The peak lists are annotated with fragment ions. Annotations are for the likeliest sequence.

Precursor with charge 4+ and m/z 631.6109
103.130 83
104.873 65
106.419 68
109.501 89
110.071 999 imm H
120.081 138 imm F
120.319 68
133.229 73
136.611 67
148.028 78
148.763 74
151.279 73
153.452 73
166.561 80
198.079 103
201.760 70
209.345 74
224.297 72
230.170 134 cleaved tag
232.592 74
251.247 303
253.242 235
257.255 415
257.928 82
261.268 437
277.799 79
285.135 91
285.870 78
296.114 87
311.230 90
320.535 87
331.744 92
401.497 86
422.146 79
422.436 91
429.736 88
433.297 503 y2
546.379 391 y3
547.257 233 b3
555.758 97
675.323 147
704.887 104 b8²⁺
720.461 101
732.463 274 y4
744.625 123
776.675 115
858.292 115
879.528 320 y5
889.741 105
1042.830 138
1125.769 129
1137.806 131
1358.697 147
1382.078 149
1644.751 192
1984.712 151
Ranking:
#1 [+229.1629]-DSDK[+229.1629]LLYDVHFWIGK[+229.1629] (90%)
Chemical formula: C111[13C]12H186N23[15N]3O30; Intensity explained: 36%; Bond coverage: 6 of 14; Protein: Actin-modulator (MGAL_10B092197A, A0A8B6E885); Protein positions: 85-99; Taxon: Mytilus galloprovincialis; Neutral mass: 2522.414 Da; Order not shown by the fragments: D1-D3, K4-D8, V9-H10, G14-K15

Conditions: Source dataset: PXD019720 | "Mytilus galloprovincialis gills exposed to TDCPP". The sample is from Mytilus galloprovincialis. For digestion, trypsin was used. The measurements were made on LTQ Orbitrap Elite.